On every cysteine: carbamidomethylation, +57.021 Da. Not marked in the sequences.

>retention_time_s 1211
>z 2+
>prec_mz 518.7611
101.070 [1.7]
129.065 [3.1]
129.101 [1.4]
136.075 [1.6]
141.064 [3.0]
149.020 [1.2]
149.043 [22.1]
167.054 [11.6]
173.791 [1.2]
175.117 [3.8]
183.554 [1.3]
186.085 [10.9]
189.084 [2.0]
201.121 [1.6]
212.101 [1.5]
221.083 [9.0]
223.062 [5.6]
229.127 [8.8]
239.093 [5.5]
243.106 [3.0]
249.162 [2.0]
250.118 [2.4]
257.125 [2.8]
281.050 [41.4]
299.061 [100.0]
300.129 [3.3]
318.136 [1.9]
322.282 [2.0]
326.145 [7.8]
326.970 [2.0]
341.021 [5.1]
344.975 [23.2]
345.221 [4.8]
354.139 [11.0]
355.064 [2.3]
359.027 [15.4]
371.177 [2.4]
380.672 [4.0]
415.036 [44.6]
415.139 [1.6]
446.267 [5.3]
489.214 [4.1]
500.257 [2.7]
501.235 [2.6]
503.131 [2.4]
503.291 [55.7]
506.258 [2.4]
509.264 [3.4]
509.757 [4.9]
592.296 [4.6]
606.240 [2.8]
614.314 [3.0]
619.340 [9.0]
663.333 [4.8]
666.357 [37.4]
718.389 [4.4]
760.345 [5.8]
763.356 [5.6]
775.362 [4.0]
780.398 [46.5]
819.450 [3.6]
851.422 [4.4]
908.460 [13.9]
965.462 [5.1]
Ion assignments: 101.07 [a2] | 129.07 [b2] | 136.08 [imm(Y)] | 175.12 [y1] | 186.09 [b3] | 229.13 [a4] | 243.11 [int GAN] | 257.13 [b4] | 300.13 [int GGAN] | 345.22 [y3] | 354.14 [b5-NH3] | 446.27 [y4] | 503.29 [y5] | 509.76 [p-H2O^2+] | 666.36 [y6] | 763.36 [y7-NH3] | 780.40 [y7] | 851.42 [y8] | 908.46 [y9] | 965.46 [y10]
Candidates:
#1 AGGANYGTGIR [almost certain, 99%]
Mods: none | Theoretical neutral mass: 1035.5098 Da | Share of listed intensity explained: 38% | Backbone bonds with an ion: 9 of 10 | Observed mass: 1035.508 Da | Order taken from the database: G9-I10

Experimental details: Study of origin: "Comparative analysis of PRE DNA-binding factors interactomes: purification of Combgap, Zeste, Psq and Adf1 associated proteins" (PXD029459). Organism(s): Drosophila melanogaster. Conditions of this sample: strain: S2 cells; material: nuclear extract; extract: immunoprecipitation eluate. Protease: trypsin. Source instrument: Orbitrap Fusion Lumos.